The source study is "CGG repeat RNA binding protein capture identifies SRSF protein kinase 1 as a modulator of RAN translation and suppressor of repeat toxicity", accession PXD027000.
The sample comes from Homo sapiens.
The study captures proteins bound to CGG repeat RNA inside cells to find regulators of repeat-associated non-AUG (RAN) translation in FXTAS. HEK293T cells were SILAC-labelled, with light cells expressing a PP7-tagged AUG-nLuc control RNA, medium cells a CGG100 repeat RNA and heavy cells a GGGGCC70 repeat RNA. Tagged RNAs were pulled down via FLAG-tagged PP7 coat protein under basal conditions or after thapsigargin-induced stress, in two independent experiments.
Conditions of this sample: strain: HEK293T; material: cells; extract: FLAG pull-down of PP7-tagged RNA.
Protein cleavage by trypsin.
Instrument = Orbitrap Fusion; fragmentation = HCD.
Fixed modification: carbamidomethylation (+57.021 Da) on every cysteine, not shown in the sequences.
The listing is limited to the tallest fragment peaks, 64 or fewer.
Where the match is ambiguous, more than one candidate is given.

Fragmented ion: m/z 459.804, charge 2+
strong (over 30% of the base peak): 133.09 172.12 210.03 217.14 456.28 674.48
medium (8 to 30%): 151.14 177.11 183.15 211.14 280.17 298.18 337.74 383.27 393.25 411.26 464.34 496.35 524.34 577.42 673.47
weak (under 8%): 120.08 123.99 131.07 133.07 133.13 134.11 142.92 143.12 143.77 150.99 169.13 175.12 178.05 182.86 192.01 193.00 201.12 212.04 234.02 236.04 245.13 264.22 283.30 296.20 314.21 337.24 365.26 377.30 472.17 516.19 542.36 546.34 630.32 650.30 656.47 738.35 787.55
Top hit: MLPLSLLK(+4.03) [99%]
Modifications: a SILAC label on K8
Molecular formula: C43H75[2H]4N9O10S
Backbone bonds with an ion: 6 of 7
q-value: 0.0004
Protein match: U6 snRNA-associated Sm-like protein LSm4 (LSM4, Q9Y4Z0)
Organism: Homo sapiens
Residues whose order the peaks leave open: M1-L2
Assignments:
133.13,y1-H2O
134.11,y1-NH3
151.14,y1
217.14,a2
245.13,b2
264.22,y2
280.17,int. PLS-H2O
296.20,int. LSL-H2O
298.18,int. PLS
314.21,int. LSL
337.74,y6 2+
377.30,y3
411.26,int. LPLS
464.34,y4
524.34,int. PLSLL
577.42,y5
656.47,y6-H2O
674.48,y6